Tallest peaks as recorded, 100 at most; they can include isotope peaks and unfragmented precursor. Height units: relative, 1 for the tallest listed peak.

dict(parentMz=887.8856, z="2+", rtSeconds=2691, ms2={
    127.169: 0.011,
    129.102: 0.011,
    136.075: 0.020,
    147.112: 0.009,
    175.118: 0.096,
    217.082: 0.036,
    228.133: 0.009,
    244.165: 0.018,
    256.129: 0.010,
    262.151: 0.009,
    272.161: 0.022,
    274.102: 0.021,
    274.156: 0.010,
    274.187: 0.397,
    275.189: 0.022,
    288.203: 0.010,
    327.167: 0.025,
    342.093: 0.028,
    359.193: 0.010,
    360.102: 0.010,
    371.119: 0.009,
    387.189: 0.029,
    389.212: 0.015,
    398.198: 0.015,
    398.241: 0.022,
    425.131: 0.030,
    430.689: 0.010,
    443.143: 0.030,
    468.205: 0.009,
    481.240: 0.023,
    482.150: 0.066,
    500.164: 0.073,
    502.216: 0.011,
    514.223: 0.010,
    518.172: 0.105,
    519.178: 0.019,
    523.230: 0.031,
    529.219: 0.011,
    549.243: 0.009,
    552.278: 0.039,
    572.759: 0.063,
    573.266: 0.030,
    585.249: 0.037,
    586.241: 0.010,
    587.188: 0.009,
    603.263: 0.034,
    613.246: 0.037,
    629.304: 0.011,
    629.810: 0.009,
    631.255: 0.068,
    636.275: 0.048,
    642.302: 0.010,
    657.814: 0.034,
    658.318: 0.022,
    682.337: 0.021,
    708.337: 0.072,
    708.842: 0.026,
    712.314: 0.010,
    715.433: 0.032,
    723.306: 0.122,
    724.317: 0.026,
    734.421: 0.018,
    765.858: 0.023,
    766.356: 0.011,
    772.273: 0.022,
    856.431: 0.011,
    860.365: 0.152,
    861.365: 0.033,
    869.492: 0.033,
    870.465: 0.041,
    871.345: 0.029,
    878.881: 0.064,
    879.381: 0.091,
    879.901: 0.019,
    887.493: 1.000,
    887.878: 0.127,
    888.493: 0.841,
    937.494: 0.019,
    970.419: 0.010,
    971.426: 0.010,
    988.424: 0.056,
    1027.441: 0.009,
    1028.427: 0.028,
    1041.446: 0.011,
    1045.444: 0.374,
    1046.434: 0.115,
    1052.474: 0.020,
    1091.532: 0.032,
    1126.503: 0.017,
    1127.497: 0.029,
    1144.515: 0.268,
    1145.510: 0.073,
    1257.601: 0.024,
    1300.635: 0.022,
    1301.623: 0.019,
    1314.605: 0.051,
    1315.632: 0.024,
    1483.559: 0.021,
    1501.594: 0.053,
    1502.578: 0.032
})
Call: EN(+0.98)DTGIVGQHSSC(+57.02)DVR, probability 0.98
Modified residues: deamidation on N2 and carbamidomethylation on C13; Elemental formula: C69H111N23O30S; Share of listed intensity explained: 51%; Bond coverage: 14 of 15; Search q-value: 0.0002
Peak identities: y1+ (175.118), a2+ (217.082), int TGI (272.161), int DTG (274.102), y2+ (274.187), y2+ isotope (275.189), b3-H2O+ (342.093), b3+ (360.102), int DTGI (387.189), y3+ (389.212), int IVGQ (398.241), b4-H2O+ (443.143), b5-H2O+ (500.164), y9-H2O++ (514.223), b5+ (518.172), b5+ isotope (519.178), y9++ (523.230), y4+ (549.243), y10++ (572.759), y10++ isotope (573.266), a6+ (603.263), b6-H2O+ (613.246), y11++ (629.304), y11++ isotope (629.810), b6+ (631.255), y5+ (636.275), y12++ (657.814), y12++ isotope (658.318), y13++ (708.337), y13++ isotope (708.842), b7-H2O+ (712.314), y6+ (723.306), y14++ (765.858), y14++ isotope (766.356), y7+ (860.365), y7+ isotope (861.365), p-H2O++ (878.881), p-H2O++ isotope (879.381), p++ (887.878), y8-H2O+ (970.419), y8-H2O+ isotope (971.426), y8+ (988.424), y9-H2O+ (1027.441), y9-NH3+ (1028.427), y9+ (1045.444), y10-H2O+ (1126.503), y10-NH3+ (1127.497), y10+ (1144.515), y10+ isotope (1145.510), y11+ (1257.601), b14-H2O+ (1483.559), b14+ (1501.594)

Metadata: In terms of species, the sample is from Mus musculus. Sample conditions: genotype: wild type. Digestion enzyme: trypsin. Recorded with HCD fragmentation (instrument: Q Exactive Plus).